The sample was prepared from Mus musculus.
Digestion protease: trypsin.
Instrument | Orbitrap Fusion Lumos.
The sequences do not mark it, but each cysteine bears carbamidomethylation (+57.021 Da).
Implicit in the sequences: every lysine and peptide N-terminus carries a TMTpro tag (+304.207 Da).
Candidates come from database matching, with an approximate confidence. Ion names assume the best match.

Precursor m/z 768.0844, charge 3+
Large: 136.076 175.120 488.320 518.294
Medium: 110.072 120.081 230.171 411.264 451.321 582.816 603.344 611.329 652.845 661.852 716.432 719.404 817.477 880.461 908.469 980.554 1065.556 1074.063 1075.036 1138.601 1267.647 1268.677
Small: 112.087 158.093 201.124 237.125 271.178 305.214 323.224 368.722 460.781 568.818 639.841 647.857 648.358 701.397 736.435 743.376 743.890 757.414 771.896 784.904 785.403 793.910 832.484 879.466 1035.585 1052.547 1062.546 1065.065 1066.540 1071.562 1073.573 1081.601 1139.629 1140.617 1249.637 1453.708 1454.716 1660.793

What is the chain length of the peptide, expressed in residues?
It has 18 residues.

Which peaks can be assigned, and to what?
175.120 is y1; 488.320 is y4; 603.344 is y5; 716.432 is y6; 817.477 is y7; 980.554 is y8; 1081.601 is y9; 1138.601 is y10; 1267.647 is y11; 1453.708 is y13; 736.435 is b4; 368.722 is b4^2+; 460.781 is b6^2+; 1035.585 is b7; 518.294 is b7^2+; 582.816 is b8^2+; 611.329 is b9^2+; 661.852 is b10^2+; 743.376 is b11^2+; 793.910 is b12^2+; 158.093 is y1-NH3; 271.178 is y2-NH3; 1249.637 is y11-H2O; 719.404 is b4-NH3; 832.484 is b5-NH3; 652.845 is b10-H2O^2+; 784.904 is b12-H2O^2+; 785.403 is b12-NH3^2+; 201.124 is SI internal; 112.087 is imm. R-NH3; 136.076 is imm. Y; 305.214 is whole tag; 1454.716 is y13 13C

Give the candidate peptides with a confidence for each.
RTSSIADEGTYTLDSILR
Confidence: confident

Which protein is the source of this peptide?
Unconventional myosin-Va (Myo5a, Q99104), residues 1647 to 1664.

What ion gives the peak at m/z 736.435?
The peak at m/z 736.435 comes from b4, that is, the first 4 residues (RTSS), charge 1+.